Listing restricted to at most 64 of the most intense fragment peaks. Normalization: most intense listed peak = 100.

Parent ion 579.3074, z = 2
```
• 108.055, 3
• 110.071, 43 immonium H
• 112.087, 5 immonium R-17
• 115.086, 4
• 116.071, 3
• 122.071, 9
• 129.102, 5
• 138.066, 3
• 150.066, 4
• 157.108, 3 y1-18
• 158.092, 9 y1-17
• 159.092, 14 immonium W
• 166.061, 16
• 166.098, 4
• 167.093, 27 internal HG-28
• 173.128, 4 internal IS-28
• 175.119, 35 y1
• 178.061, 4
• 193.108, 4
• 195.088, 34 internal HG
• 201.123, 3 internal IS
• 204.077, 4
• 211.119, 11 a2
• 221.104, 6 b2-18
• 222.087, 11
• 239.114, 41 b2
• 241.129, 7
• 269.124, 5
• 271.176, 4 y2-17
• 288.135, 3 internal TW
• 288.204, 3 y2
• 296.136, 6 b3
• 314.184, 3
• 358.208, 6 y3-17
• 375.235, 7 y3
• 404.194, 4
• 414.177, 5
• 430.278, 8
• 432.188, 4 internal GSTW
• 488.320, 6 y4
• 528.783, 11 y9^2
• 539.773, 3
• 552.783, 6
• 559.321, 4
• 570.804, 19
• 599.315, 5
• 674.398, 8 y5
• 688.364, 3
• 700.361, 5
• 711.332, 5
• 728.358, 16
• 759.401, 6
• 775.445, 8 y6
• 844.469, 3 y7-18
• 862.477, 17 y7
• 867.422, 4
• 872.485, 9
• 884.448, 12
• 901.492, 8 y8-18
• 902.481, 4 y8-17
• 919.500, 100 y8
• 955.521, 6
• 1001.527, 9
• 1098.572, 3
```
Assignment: THGSTWISLR - 0.99
Modified residues: none; Molecular formula: C51H80N16O15; Calculated mass: 1156.5989 Da; Matched intensity: 66%; Bonds covered: 9 of 9; Protein: NUDIX domain-containing protein (JK351_12485, A0A8T5C3S2); Location: 141-150; Protein's organism: Haloferax volcanii; Neutral mass: 1156.600 Da; Termini: one end was not made by the enzyme; Residues whose order the peaks leave open: none

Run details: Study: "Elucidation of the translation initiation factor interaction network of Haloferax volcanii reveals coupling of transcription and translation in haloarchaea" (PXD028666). Organism(s): Haloferax volcanii. The proteins were cleaved with trypsin. Fragmentation by HCD; spectra measured on LTQ Orbitrap Velos.